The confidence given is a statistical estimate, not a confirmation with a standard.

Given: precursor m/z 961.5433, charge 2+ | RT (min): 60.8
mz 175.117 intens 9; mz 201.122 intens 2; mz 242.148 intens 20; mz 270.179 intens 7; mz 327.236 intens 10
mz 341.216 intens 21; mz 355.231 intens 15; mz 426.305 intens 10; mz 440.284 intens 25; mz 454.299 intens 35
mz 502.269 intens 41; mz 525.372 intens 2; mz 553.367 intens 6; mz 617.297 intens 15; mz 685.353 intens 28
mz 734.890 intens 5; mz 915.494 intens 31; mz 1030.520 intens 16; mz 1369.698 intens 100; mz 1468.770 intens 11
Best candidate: AIGLVVPELN[Deamidated]GKLDGAAQR, probability 99%
Calculated mass: 1921.0633 Da
Matched intensity: 88%
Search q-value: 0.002
Order not fixed by the main ion series: A1-G3, P7-L9, G11-L13, G15-Q18
Assigned peaks:
mz 175.117 intens 9 y1; mz 201.122 intens 2 unknown; mz 242.148 intens 20 b3; mz 270.179 intens 7 int GLV; mz 327.236 intens 10 a4
mz 341.216 intens 21 unknown; mz 355.231 intens 15 b4; mz 426.305 intens 10 a5; mz 440.284 intens 25 unknown; mz 454.299 intens 35 b5
mz 502.269 intens 41 y5; mz 525.372 intens 2 a6; mz 553.367 intens 6 b6; mz 617.297 intens 15 y6; mz 685.353 intens 28 y13++
mz 734.890 intens 5 y14++; mz 915.494 intens 31 y9; mz 1030.520 intens 16 y10; mz 1369.698 intens 100 y13; mz 1468.770 intens 11 y14

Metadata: Cleaved with trypsin. The data come from Q Exactive.